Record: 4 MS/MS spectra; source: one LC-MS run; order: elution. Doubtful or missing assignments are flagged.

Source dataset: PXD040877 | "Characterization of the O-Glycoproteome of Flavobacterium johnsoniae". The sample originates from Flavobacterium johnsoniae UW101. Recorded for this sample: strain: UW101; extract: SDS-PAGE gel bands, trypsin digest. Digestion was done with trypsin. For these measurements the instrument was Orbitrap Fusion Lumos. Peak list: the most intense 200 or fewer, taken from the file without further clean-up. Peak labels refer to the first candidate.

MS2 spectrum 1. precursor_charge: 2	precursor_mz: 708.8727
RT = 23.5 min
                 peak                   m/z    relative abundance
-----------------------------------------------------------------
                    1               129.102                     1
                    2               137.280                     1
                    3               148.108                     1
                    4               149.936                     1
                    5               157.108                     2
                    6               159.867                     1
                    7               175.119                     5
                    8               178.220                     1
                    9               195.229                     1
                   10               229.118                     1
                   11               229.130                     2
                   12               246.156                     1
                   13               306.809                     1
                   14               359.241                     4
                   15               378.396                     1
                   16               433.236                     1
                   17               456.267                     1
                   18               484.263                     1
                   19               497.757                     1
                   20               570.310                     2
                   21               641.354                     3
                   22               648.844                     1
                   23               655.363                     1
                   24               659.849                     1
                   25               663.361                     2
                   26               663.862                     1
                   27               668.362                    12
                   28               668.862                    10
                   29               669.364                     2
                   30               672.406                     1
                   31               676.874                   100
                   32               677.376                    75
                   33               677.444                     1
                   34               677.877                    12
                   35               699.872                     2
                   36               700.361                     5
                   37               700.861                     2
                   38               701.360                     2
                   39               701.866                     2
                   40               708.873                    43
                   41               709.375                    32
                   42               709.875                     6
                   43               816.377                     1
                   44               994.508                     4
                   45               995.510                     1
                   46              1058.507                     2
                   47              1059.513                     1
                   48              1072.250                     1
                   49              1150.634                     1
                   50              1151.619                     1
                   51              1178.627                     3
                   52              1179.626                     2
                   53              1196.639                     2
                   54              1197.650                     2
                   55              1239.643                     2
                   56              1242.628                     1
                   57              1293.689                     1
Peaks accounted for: 175.12 y1 | 246.16 y2 | 359.24 y3 | 672.41 y6 | 484.26 b4 | 816.38 b7 | 1058.51 b9 | 1242.63 b11 | 157.11 y1-H2O | 229.13 y2-NH3 | 1196.64 y11-CH4SO | 994.51 b9-CH4SO | 1178.63 b11-CH4SO | 456.27 a4 | 676.87 parent-CH4SO^2 | 699.87 parent-H2O^2 | 700.36 parent-NH3^2 | 708.87 parent^2 | 677.38 parent-CH4SO^2 M+1 | 677.88 parent-CH4SO^2 M+2 | 700.86 parent-NH3^2 M+1 | 701.36 parent-NH3^2 M+2 | 701.87 parent-NH3^2 M+3 | 709.38 parent^2 M+1 | 709.88 parent^2 M+2 | 995.51 b9-CH4SO M+1 | 1059.51 b9 M+1 | 1179.63 b11-CH4SO M+1 | 1197.65 y11-CH4SO M+1
Interpretation: RNNVNM[+15.9949]AIEIAR (probable)
Intensity explained: 86%; Cleavages seen: 6 of 11

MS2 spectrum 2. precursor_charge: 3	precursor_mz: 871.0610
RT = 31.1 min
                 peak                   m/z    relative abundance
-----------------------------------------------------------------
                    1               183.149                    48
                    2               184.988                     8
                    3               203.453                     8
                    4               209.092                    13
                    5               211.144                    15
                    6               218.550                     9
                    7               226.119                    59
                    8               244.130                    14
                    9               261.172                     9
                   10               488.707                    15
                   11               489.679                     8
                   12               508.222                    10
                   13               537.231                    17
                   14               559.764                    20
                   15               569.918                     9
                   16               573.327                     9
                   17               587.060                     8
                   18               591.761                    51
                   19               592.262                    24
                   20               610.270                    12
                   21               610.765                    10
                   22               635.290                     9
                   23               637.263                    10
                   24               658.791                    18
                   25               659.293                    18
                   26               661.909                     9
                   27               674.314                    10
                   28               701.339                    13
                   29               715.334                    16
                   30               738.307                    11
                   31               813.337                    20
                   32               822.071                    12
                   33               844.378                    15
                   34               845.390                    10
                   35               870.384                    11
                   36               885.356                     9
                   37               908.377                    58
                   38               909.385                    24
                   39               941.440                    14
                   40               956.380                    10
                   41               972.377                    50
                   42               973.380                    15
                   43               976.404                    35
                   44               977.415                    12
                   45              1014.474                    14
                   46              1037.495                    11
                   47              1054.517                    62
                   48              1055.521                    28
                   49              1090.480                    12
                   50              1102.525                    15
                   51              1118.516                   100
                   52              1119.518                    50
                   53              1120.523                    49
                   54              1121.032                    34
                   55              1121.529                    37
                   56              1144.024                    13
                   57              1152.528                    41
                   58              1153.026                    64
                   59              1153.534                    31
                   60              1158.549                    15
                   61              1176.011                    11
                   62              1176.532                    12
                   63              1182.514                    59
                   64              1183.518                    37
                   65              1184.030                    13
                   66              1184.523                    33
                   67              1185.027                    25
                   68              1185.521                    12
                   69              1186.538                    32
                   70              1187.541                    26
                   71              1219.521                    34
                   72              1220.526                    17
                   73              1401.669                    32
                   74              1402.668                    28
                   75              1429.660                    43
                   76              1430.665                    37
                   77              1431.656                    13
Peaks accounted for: 508.22 y4 | 637.26 y5 | 738.31 y6 | 972.38 y8 | 1182.51 y10 | 591.76 y10^2 | 244.13 b2 | 1219.52 b10 | 610.27 b10^2 | 658.79 b11^2 | 1429.66 b12 | 715.33 b12^2 | 674.31 y6-CH4SO | 908.38 y8-CH4SO | 1118.52 y10-CH4SO | 559.76 y10-CH4SO^2 | 1176.01 y20-NH3^2 | 226.12 b2-H2O | 1401.67 a12 | 592.26 y10^2 M+1 | 659.29 b11^2 M+1 | 909.39 y8-CH4SO M+1 | 973.38 y8 M+1 | 1119.52 y10-CH4SO M+1 | 1120.52 y10-CH4SO M+2 | 1121.53 y10-CH4SO M+3 | 1183.52 y10 M+1 | 1184.52 y10 M+2 | 1185.52 y10 M+3 | 1220.53 b10 M+1 | 1402.67 a12 M+1 | 1430.67 b12 M+1 | 1431.66 b12 M+2
Interpretation: DKPDEERGEYPIPISM[+15.9949]TEEM[+15.9949]GR (probable)
Intensity explained: 55%; Cleavages seen: 8 of 21

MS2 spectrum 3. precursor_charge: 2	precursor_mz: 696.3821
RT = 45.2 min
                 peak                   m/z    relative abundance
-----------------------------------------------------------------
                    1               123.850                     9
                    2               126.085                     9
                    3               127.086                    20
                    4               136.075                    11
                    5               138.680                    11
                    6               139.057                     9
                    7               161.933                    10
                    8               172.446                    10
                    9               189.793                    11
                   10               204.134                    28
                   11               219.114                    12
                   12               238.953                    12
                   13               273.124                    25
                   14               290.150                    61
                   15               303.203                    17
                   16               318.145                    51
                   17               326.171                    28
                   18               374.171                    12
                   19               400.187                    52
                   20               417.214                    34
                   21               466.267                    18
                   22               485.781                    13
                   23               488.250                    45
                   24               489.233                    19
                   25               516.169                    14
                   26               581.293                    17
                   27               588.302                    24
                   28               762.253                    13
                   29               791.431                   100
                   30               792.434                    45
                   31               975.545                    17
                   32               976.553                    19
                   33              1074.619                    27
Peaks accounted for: 204.13 y2 | 791.43 y9 | 1074.62 y12 | 318.15 b2 | 290.15 a2 | 792.43 y9 M+1
Interpretation: [+42.0106]-M[+15.9949]KALVIGATGSTGK (possible)

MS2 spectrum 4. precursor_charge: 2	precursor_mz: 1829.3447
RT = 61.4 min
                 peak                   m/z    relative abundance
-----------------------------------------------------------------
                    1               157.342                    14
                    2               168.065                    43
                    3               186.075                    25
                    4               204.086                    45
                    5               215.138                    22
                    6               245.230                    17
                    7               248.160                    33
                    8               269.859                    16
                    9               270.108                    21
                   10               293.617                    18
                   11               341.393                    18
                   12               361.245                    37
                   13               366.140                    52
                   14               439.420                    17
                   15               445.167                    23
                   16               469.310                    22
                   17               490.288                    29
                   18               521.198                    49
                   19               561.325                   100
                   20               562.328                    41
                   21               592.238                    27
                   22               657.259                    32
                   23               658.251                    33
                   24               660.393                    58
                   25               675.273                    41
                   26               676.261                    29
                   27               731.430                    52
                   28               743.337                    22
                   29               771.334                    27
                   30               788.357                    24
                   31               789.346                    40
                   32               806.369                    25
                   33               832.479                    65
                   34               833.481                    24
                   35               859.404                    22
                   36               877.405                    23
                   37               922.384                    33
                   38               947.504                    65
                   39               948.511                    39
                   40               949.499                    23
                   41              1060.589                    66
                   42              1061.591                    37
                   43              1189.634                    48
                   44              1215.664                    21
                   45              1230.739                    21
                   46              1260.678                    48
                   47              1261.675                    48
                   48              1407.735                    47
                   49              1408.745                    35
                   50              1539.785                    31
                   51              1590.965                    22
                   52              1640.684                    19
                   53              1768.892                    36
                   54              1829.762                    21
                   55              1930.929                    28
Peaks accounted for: 248.16 y2 | 361.25 y3 | 490.29 y4 | 561.33 y5 | 660.39 y6 | 731.43 y7 | 832.48 y8 | 947.50 y9 | 1060.59 y10 | 1189.63 y11 | 1260.68 y12 | 1407.74 y13 | 521.20 b5 | 592.24 b6 | 806.37 b8 | 877.41 b9 | 675.27 b7-H2O | 676.26 b7-NH3 | 788.36 b8-H2O | 789.35 b8-NH3 | 215.14 internal-TI | 562.33 y5 M+1 | 833.48 y8 M+1 | 948.51 y9 M+1 | 1061.59 y10 M+1 | 1261.68 y12 M+1 | 1408.75 y13 M+1
Interpretation: FGSNDATIAYDSQEEVYTQMFAELDTAVAELTK (confident)
Intensity explained: 62%; Cleavages seen: 16 of 32